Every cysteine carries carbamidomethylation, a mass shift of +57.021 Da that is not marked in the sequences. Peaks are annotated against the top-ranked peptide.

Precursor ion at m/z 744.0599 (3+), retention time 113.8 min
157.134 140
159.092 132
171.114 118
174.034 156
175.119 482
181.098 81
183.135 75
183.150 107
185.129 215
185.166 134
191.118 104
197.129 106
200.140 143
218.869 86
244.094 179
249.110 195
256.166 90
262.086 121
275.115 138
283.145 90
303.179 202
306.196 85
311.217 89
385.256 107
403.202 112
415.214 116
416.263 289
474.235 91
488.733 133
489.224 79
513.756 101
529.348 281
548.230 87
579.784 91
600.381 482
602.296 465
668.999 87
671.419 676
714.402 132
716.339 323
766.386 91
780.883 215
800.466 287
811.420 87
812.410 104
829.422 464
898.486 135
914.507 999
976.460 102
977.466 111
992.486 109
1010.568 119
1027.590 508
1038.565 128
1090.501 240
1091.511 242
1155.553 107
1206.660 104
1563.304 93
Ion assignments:
  175.119 y1 +R
  303.179 y3 +AG
  416.263 y4 +L
  529.348 y5 +I
  600.381 y6 +A
  671.419 y7 +A
  800.466 y8 +E
  914.507 y9 +N
  1027.590 y10 +L
  403.202 b4
  474.235 b5 +A
  602.296 b7 +GA
  716.339 b8 +N
  829.422 b9 +L
  976.460 b10 +M[+15.9949]
  1090.501 b11 +N
  1010.568 y10-NH3
  181.098 b2-H2O
  811.420 b9-H2O
  171.114 a2
  157.134 AI-CO internal
  185.129 AI internal
  244.094 NE internal
  256.166 AAI internal
  262.086 M[+15.9949]N internal
  977.466 b10 M+1
  1091.511 b11 M+1
Match: TPGFAGANLM[+15.9949]NLLNEAAILAGR (confidence 98%)
Precursor mass error: +0.1 ppm; Backbone bonds with an ion: 16 of 21; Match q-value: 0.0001; Protein's organism: Chlamydomonas reinhardtii; Observed mass: 2229.158 Da; Residues whose order the peaks leave open: T1-F4, G6-A7, A20-G21

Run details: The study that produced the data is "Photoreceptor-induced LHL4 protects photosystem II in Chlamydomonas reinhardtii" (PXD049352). Species: Chlamydomonas reinhardtii. Enzyme used for proteolysis: trypsin. The mass spectrometer used for acquisition was Orbitrap Exploris 480.